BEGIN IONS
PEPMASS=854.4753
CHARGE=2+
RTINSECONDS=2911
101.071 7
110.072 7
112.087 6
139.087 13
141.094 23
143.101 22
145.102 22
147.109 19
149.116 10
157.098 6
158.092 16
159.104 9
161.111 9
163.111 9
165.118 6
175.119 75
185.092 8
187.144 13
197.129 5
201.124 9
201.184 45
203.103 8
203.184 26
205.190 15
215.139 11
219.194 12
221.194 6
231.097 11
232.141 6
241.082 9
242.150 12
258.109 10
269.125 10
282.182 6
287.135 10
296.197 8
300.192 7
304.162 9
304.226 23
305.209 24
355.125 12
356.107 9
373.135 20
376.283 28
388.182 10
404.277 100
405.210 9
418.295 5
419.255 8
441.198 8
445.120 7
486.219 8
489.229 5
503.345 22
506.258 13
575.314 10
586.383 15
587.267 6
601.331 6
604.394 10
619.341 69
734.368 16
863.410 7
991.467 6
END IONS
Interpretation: [+304.2054]-VVTLQEDITTER, almost certain, 99%
Theoretical neutral mass: 1706.9357 Da; Matched intensity: 61%; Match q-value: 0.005; Protein match: pre-rRNA 2'-O-ribose RNA methyltransferase FTSJ3 (Ftsj3, Q5RJT2); Protein positions: 86-97; Residues whose order the peaks leave open: none
Fragment assignments:
* 101.07 = immonium Q
* 112.09 = immonium R-NH3
* 158.09 = y1-NH3
* 175.12 = y1
* 185.09 = TT-H2O internal
* 187.14 = TL-CO internal
* 197.13 = TL-H2O internal
* 201.12 = VT internal
* 203.10 = TT internal
* 215.14 = TL internal
* 231.10 = TE internal
* 242.15 = LQ internal
* 258.11 = QE internal
* 287.14 = y2-NH3
* 304.16 = y2
* 305.21 = whole tag
* 355.13 = QED-H2O internal
* 373.14 = QED internal
* 376.28 = a1
* 388.18 = y3-NH3
* 404.28 = b1
* 405.21 = y3
* 486.22 = LQED internal
* 489.23 = y4-NH3
* 503.35 = b2
* 506.26 = y4
* 586.38 = b3-H2O
* 601.33 = y5-H2O
* 604.39 = b3
* 619.34 = y5
* 734.37 = y6
* 863.41 = y7
* 991.47 = y8

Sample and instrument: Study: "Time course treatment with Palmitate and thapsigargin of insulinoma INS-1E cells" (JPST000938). Organism(s): Rattus rattus. Sample conditions: material: INS-1E insulinoma cells; strain: INS-1E. Peptides were produced with trypsin as the protease. Note that the data were acquired on LTQ Orbitrap Velos with HCD fragmentation.